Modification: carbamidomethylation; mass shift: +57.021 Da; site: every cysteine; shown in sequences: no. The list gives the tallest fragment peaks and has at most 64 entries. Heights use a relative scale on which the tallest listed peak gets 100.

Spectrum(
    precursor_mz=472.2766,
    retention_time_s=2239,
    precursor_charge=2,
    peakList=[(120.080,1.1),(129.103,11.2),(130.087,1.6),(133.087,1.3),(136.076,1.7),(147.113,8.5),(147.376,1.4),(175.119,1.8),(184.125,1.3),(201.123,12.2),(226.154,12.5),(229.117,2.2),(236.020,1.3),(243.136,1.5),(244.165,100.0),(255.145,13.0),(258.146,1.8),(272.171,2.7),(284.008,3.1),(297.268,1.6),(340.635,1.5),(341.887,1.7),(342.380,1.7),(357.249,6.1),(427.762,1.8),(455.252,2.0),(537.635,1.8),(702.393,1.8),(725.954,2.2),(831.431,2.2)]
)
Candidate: KLTEDLPK
Posterior probability: 90%
PTMs: none; Formula: C42H74N10O14; Monoisotopic mass: 942.5386 Da; Mass error: +0.1 ppm; Cleavages seen: 3 of 7; Residues the ladder does not order: K1-D5
Fragment matches: y1-H2O+ (129.103), y1-NH3+ (130.087), y1+ (147.113), internal DL-CO (201.123), y2-H2O+ (226.154), internal DL (229.117), y2+ (244.165), y3+ (357.249), b4-NH3+ (455.252)

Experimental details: Source species: Homo sapiens. The fragments were produced by HCD.